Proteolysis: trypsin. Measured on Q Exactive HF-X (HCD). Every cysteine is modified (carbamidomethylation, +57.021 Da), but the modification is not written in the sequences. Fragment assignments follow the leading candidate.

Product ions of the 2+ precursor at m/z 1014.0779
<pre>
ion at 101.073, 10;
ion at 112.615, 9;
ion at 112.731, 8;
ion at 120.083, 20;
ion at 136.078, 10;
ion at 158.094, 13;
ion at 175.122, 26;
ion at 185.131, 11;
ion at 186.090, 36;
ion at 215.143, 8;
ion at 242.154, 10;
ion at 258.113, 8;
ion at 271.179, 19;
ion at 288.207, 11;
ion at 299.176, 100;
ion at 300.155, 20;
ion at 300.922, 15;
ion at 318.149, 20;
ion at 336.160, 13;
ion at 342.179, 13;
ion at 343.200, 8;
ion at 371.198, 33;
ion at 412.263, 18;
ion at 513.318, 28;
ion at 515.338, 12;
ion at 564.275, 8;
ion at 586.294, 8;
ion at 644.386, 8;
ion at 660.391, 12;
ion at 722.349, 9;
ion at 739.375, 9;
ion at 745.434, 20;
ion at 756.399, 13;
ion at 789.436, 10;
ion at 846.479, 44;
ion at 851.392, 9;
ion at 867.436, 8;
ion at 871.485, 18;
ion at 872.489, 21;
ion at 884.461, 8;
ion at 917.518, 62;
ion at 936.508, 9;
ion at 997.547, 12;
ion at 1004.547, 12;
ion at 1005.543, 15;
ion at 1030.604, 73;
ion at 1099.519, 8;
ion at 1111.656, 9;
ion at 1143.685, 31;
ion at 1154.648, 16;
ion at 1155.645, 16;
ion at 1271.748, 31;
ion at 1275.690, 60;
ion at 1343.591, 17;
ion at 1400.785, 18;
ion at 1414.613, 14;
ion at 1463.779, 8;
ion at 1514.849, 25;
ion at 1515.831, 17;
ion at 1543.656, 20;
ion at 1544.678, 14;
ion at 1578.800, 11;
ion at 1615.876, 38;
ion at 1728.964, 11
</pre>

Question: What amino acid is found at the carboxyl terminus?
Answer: Arginine [R].

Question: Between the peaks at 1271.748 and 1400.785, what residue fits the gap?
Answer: Taking the difference yields 129.037, in agreement with glutamate (E), residue mass 129.043.

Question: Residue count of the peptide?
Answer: It has 18 residues.

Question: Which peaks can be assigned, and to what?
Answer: 299.176 b3; 1030.604 y9; 917.518 y8; 846.479 y7; 1615.876 y14; 186.090 b2; 1271.748 y11; 1143.685 y10; 175.122 y1; 1514.849 y13; 745.434 y6; 271.179 a3; 412.263 b4; 1400.785 y12; 756.399 b7; 158.094 a2; 997.547 b9; 515.338 y4; 1728.964 y15; 288.207 y2; 101.073 imm. Q; 242.154 QI internal; 739.375 b7-NH3; 884.461 b8; 258.113 EQ internal; 867.436 b8-NH3; 644.386 y5; 215.143 LT internal

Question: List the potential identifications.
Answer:
  NALLTNEQILATTENLLR | almost certain, 99%
Probably mixed in: LADAIEADETFEMLMGDR, charge 2, m/z 1013.97; its peaks: 185.131 b2; 371.198 b4; 851.392 y7; 1414.613 y12; 1543.656 y13